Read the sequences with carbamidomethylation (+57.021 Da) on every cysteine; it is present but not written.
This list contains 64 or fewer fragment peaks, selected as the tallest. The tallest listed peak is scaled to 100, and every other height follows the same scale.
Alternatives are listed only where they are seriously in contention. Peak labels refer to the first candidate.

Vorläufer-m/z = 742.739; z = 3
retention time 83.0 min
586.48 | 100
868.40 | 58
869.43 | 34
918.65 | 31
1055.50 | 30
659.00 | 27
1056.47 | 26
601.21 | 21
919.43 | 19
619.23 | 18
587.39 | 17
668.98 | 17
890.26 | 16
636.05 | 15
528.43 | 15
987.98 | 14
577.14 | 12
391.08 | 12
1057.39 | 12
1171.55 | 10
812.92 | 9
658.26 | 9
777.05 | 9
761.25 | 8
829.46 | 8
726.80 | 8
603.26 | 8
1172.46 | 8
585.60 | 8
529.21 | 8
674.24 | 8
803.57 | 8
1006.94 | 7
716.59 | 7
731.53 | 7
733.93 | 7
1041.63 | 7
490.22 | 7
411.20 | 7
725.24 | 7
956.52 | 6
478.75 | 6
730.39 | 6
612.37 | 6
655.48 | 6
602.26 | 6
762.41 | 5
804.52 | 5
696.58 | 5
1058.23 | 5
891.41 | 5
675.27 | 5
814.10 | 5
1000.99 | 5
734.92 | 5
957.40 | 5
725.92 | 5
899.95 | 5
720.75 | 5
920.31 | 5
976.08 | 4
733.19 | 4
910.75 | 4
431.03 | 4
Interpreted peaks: 391.08 y3 | 478.75 b9++ | 490.22 y4 | 528.43 b10++ | 577.14 b11++ or y11-H2O++ | 586.48 y11++ | 603.26 y5 | 612.37 b12++ | 636.05 y12++ | 668.98 b13++ | 674.24 y6 | 720.75 y14++ | 761.25 y7 | 777.05 b15++ | 812.92 b16++ | 890.26 y8 | 891.41 y8 iso1 | 918.65 b18++ | 956.52 b9 | 957.40 b9 iso1 | 976.08 b19++ | 1055.50 b10 | 1171.55 y11 | 1172.46 y11 iso1
Hits:
* TLYSALHGLVPALESAIVDQ[Deamidated]K (confidence 90%)
Theoretical neutral mass: 2225.1943 Da | Backbone bonds with an ion: 11 of 20 | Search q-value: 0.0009 | Precursor neutral mass: 2225.195 Da | Residues whose order the peaks leave open: T1-H7, G8-L9, P11-A12, Q20-K21

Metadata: The protease used was trypsin. The data were collected using CID fragmentation. MS2 resolution: low (0.5 m/z tolerance).